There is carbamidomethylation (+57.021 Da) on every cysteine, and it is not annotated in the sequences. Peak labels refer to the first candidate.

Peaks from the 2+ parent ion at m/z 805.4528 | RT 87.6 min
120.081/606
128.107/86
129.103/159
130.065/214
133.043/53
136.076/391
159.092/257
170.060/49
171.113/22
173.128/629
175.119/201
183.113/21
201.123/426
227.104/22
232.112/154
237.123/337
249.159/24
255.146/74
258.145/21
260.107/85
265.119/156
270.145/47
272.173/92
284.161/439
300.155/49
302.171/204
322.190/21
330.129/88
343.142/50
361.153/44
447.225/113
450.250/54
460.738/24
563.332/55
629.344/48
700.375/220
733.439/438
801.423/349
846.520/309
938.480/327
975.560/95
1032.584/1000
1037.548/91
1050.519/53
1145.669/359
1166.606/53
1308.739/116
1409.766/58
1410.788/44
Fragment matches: 175.119 is y1, 322.190 is y2, 450.250 is y3, 563.332 is y4, 733.439 is y6, 846.520 is y7, 975.560 is y8, 1032.584 is y9, 1145.669 is y10, 1308.739 is y11, 1409.766 is y12, 201.123 is b2, 302.171 is b3, 183.113 is b2-H2O, 284.161 is b3-H2O, 447.225 is b4-H2O, 173.128 is a2, 171.113 is int LG, 237.123 is int TY-CO, 265.119 is int TY, 300.155 is int LGE, 120.081 is immonium F, 136.076 is immonium Y
Best match: SITYLGELGLLQFR
P(correct): 99%
Modifications: none
Formula: C75H120N18O21
Monoisotopic mass: 1608.8875 Da
Precursor error: +2.2 ppm
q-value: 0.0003
Precursor neutral mass: 1608.891 Da

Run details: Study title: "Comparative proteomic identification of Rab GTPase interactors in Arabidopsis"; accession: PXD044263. The sample analysed here came from Arabidopsis thaliana. Sample conditions: strain: Col-0; material: roots; treatment: naphthyl acetic acid; dose: 5 µM; time: 3 days after treatment (17 days growth); medium: 0.3x Murashige and Skoog, 1% sucrose, liquid; extract: anti-GFP co-immunoprecipitation of crosslinked microsomes. Cleavage enzyme: trypsin. Note that the instrument was Q Exactive.